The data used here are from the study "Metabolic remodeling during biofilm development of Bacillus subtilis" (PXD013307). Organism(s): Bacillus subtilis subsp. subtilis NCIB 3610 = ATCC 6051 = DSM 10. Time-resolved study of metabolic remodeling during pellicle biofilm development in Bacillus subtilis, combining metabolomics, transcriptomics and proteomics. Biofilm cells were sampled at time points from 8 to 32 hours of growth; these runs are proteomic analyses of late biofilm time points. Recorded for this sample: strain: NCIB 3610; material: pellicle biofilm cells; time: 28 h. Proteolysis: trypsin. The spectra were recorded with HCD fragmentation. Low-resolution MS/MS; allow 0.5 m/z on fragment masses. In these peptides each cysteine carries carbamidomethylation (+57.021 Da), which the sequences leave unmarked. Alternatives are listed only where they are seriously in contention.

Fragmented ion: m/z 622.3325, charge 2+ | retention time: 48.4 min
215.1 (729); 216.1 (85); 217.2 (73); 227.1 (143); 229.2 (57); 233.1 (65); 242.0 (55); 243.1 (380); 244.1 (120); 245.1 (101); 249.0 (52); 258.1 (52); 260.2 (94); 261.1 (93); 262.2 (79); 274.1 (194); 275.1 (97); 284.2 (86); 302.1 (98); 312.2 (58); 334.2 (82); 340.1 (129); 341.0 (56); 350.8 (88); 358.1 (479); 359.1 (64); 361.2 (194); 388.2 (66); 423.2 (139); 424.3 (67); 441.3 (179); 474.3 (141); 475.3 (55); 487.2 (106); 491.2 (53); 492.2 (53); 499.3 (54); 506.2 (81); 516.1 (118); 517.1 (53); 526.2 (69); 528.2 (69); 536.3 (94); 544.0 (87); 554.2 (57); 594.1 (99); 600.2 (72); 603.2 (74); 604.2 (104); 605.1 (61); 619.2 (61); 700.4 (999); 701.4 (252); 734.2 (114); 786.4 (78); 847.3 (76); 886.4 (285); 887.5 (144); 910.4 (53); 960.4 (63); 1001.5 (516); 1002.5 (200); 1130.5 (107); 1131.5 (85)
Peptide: LEDWPELTLK (prob. 99%)
Calculated monoisotopic mass: 1242.6496 Da
Mass error: +0.7 ppm
Explained intensity: 61%
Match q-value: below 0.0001
Protein match: Uncharacterized protein YhaZ (yhaZ, O07541)
Position in protein: 38-47
Neutral mass: 1242.650 Da
Peaks accounted for: 260.2 [y2], 361.2 [y3], 474.3 [y4], 603.2 [y5], 302.1 [y5++], 700.4 [y6], 350.8 [y6++], 886.4 [y7], 1001.5 [y8], 1130.5 [y9], 243.1 [b2], 358.1 [b3], 242.0 [y2-H2O], 340.1 [b3-H2O], 526.2 [b4-H2O], 215.1 [a2], 516.1 [a4], 359.1 [b3 isotope], 475.3 [y4 isotope], 701.4 [y6 isotope], 887.5 [y7 isotope], 1002.5 [y8 isotope], 1131.5 [y9 isotope]